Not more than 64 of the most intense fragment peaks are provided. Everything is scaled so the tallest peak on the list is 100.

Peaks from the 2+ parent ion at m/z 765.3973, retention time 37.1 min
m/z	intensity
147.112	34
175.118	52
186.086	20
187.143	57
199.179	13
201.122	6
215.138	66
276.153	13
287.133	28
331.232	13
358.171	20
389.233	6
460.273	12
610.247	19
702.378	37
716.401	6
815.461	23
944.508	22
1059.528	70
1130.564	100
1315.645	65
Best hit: LTGQADELNQALEK
Probability correct: 99%
Alternative assignments: n/a
Formula: C64H108N18O25 | Calculated mass: 1528.7733 Da | Precursor mass error: +4.4 ppm | Intensity explained: 84% | Precursor neutral mass: 1528.780 Da | Order not fixed by the main ion series: L1-T2, G3-Q4, N9-Q10
Ion assignments:
147.112  y1
186.086  internal-GQ
187.143  a2
215.138  b2
276.153  y2
287.133  internal-TGQ
358.171  internal-TGQA
389.233  y3
460.273  y4
702.378  y6
815.461  y7
944.508  y8
1059.528  y9
1130.564  y10
1315.645  y12

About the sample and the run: Dental calculus demineralised and proteins extracted by SP3 modified for calculus, trypsin digestion; nanoLC on C18 HSS T3 column, Q Exactive or Q Exactive HF, data-dependent top-12 HCD. Enzymatic digestion was performed using trypsin.